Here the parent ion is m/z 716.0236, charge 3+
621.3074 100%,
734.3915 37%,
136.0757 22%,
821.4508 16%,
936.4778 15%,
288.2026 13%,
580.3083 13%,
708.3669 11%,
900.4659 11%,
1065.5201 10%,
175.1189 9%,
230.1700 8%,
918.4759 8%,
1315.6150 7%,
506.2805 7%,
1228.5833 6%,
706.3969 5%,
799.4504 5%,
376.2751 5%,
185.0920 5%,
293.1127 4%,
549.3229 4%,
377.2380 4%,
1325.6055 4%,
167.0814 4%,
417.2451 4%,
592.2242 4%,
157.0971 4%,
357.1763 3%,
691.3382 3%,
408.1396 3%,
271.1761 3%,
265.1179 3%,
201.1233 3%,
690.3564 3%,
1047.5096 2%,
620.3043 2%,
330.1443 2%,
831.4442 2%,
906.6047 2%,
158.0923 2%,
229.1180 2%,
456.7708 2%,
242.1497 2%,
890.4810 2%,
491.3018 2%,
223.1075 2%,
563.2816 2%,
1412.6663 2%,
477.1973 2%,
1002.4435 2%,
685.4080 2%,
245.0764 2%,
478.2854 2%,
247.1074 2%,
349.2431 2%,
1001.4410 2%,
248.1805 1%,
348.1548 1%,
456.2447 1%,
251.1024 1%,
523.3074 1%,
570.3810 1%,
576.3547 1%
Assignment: [+229.1629]-FEDIPSYEDLQYELR (firm, 99%)
Molecular formula: C95[13C]4H145N20[15N]O32; Theoretical neutral mass: 2145.0469 Da; Matched intensity: 91%; Measured neutral mass: 2145.049 Da
Ion assignments: [(136.0757, "imm(Y)"), (157.0971, "internal PS-28"), (158.0923, "y1-17"), (167.0814, "internal PS-18"), (175.1189, "y1"), (185.0920, "internal PS"), (201.1233, "internal DI-28"), (223.1075, "internal SY-28"), (229.1180, "internal DI"), (230.1700, "tag ion"), (242.1497, "internal LQ"), (245.0764, "internal ED"), (251.1024, "internal SY"), (265.1179, "internal YE-28"), (271.1761, "y2-17"), (288.2026, "y2"), (293.1127, "internal YE"), (330.1443, "internal PSY-18"), (348.1548, "internal PSY"), (349.2431, "a1"), (357.1763, "internal DLQ"), (377.2380, "b1"), (408.1396, "internal YED"), (417.2451, "y3"), (477.1973, "internal PSYE"), (478.2854, "a2"), (506.2805, "b2"), (563.2816, "y4-17"), (580.3083, "y4"), (592.2242, "internal PSYED"), (621.3074, "b3"), (690.3564, "y5-18"), (691.3382, "y5-17"), (706.3969, "a4"), (708.3669, "y5"), (734.3915, "b4"), (821.4508, "y6"), (831.4442, "b5"), (890.4810, "a6"), (900.4659, "b6-18"), (918.4759, "b6"), (936.4778, "y7"), (1047.5096, "y8-18"), (1065.5201, "y8"), (1228.5833, "y9"), (1315.6150, "y10"), (1325.6055, "b9"), (1412.6663, "y11")]

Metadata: Sample origin: Drosophila melanogaster. Recorded for this sample: run type: fraction series; strain: w1118; material: thorax (skeletal muscle), male; mixed conditions: age 1 week and 8 weeks; fraction: 9. The digest was prepared with trypsin. The peptide ions were fragmented by HCD; the mass spectrometer was Orbitrap Fusion.